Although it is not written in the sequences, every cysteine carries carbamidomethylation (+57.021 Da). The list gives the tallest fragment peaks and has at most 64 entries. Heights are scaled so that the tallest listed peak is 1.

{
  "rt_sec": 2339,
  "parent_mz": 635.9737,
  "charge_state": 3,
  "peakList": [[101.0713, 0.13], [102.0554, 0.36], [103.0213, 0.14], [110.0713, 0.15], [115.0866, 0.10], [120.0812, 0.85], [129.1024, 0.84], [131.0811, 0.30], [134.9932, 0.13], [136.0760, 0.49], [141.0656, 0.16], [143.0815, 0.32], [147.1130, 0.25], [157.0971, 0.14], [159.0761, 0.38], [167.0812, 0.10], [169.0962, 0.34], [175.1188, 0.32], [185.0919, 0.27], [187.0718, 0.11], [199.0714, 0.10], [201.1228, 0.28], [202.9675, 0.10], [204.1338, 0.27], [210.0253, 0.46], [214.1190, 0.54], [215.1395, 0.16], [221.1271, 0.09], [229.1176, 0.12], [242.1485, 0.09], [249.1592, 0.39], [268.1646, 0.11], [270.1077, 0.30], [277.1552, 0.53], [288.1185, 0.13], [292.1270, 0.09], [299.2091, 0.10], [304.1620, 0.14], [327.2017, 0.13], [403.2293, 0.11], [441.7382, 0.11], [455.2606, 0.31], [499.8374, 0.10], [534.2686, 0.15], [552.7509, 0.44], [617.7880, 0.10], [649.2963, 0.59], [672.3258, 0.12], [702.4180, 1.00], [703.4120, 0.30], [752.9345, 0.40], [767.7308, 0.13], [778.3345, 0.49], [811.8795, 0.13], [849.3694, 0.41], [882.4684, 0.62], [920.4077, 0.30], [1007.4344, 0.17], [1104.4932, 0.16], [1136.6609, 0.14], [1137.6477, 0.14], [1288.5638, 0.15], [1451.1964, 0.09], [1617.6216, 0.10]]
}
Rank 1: AAALQYPSPSAAQ(+0.98)DMVER
Assignment confidence: 99%
PTMs: deamidation on Q13; Formula: C81H128N22O29S; Monoisotopic mass: 1904.8938 Da; Backbone bonds with an ion: 15 of 17
Peak annotations: y1 175.1188, y2 304.1620, y3 403.2293, y4 534.2686, y5 649.2963, y6 778.3345, y7 849.3694, y8 920.4077, y9 1007.4344, y10 1104.4932, y10^2+ 552.7509, y12 1288.5638, b2 143.0815, b3 214.1190, b4 327.2017, b5 455.2606, a2 115.0866, a4 299.2091, immonium Q 101.0713, immonium E 102.0554, immonium Y 136.0760

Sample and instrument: The material is from Homo sapiens. Conditions of this sample: strain: HUVEC; material: endothelial cell lysate immunoprecipitate; genotype: p130Cas 15F mutant overexpression; treatment: VEGF; time: 30 min; extract: p130Cas IP; method: nanoLC-MS/MS Q Exactive, label-free DDA. Proteolytic enzyme: trypsin. Fragmentation was done with HCD.